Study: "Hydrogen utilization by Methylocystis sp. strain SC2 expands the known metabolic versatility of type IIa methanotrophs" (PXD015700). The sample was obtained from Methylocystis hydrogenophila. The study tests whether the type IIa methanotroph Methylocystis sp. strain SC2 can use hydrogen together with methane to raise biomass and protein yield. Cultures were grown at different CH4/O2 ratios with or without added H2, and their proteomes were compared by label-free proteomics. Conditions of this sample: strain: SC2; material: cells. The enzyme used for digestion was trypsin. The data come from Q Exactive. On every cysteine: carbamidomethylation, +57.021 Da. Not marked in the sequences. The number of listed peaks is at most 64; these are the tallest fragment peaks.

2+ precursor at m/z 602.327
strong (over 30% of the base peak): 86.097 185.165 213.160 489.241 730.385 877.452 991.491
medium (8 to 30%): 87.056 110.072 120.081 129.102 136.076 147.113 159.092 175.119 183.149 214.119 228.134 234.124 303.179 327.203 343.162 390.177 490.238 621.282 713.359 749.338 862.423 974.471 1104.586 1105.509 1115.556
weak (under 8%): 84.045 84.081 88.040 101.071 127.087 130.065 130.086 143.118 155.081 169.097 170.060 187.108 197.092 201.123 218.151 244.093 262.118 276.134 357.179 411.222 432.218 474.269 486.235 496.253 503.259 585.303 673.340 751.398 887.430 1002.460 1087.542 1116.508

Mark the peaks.
imm. E-H2O: 84.045
imm. L/I: 86.097
imm. N: 87.056
imm. Q: 101.071
imm. F: 120.081
y1: 175.119
a2: 185.165
b2: 213.160
internal LN: 228.134
internal NF-CO: 234.124
internal NF: 262.118
internal FQ: 276.134
y2: 303.179
b3: 327.203
y6-NH3 2+: 357.179
internal NFQ: 390.177
y3: 432.218
b4: 474.269
y4: 489.241
y8 2+: 496.253
internal LNFQ: 503.259
b5-NH3: 585.303
y6-NH3: 713.359
y6: 730.385
y7: 877.452
y8-NH3: 974.471
y8: 991.491
y9-NH3: 1087.542
y9: 1104.586

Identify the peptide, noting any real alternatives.
VLNFQLGEQR, 99%

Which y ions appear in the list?
y1, y2, y3, y4, y6, y7, y8 and y9.